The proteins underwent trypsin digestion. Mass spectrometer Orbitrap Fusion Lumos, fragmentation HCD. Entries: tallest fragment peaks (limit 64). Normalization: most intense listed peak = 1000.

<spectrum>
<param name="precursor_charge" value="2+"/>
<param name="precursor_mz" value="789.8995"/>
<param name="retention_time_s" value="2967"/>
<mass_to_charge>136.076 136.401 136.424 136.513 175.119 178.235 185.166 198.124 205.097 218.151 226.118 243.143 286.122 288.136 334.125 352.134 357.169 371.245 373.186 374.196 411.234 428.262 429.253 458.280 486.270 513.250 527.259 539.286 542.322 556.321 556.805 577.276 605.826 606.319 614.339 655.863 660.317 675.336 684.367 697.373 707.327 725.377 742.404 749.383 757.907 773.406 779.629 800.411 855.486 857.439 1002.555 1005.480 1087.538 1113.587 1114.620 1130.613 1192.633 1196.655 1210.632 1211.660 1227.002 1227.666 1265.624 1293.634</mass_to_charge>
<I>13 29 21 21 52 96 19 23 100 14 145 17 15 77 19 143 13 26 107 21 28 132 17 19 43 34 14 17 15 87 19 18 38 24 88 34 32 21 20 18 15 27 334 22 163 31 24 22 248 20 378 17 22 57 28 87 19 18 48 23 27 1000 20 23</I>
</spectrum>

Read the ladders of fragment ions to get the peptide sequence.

The 2+ precursor at m/z 789.8995 corresponds to a neutral mass of 1577.784 Da.

Series: y; read from: C-terminus; start: water plus a proton (19.018):
y1 175.119: +156.101 = R
y3 371.245: +196.126 = a mass that would fit P + V
y4 428.262: +57.017 = G
y5 556.321: +128.059 = Q
y6 742.404: +186.083 = W
y7 855.486: +113.082 = L/I
y8 1002.555: +147.069 = F
y9 1130.613: +128.058 = Q
y10 1227.666: +97.053 = P
MH+ minus the last y ion: 351.13 = an unresolved gap

Here is the b series, read from the N-terminus and starting from a proton (1.007):
b2 205.097: +204.090 = a mass that would fit F + G
b3 352.134: +147.037 = M(+15.99)

Reading, N- to C-terminus: <gap 204.090>M[+15.9949]PQFLWQG<gap 196.126>R (unresolved stretches are given as masses). L stands for leucine or isoleucine, which have the same mass.

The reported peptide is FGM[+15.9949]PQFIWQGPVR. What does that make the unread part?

Gap 204.090 -> FG (204.090)
Gap 196.126 -> PV (196.121)
Total: 1577.781 Da calculated, 1577.784 Da from the precursor.

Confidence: 99%
Labelled peaks:
175.119  y1+
198.124  int PQ-CO
205.097  b2+
226.118  int PQ
288.136  b3-CH4SO+
334.125  b3-H2O+
352.134  b3+
371.245  y3+
373.186  int PQF
411.234  y4-NH3+
428.262  y4+
486.270  int PQFI
513.250  b5-CH4SO+
556.321  y5+
605.826  y10-NH3++
614.339  y10++
660.317  b6-CH4SO+
725.377  y6-NH3+
742.404  y6+
800.411  int PQFIWQ
855.486  y7+
1002.555  y8+
1087.538  b9-CH4SO+
1113.587  y9-NH3+
1130.613  y9+
1210.632  y10-NH3+
1227.666  y10+